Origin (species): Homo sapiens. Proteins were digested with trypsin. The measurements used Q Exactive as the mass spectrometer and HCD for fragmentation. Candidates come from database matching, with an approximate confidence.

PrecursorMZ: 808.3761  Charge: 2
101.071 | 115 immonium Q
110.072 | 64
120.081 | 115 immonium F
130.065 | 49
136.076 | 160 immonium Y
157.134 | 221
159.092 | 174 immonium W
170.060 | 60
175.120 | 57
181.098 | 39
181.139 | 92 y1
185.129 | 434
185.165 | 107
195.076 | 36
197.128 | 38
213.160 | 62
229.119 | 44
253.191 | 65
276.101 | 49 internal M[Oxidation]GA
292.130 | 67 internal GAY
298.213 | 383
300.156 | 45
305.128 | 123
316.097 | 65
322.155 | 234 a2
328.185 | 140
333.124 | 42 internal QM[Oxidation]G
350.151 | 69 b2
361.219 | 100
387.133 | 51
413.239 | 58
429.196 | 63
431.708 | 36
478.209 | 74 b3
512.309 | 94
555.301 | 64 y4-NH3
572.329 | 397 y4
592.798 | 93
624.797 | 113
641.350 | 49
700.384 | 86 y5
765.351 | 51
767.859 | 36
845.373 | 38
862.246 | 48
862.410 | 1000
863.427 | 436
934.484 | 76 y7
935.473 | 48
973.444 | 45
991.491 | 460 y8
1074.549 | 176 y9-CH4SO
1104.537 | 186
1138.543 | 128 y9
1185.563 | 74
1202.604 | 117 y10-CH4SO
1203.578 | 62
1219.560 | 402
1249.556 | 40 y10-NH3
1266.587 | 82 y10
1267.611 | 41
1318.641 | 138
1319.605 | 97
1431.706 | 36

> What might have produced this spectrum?
WYQM[Oxidation]GAYQPFFR[Label:13C(6)] (firm, 99%)

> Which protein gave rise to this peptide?
Neutral alpha-glucosidase AB (GANAB, Q14697), residues 663 to 674.

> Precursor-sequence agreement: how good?
Since the calculated m/z is 808.3765, the error works out to -0.5 ppm.

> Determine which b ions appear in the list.
b2 and b3.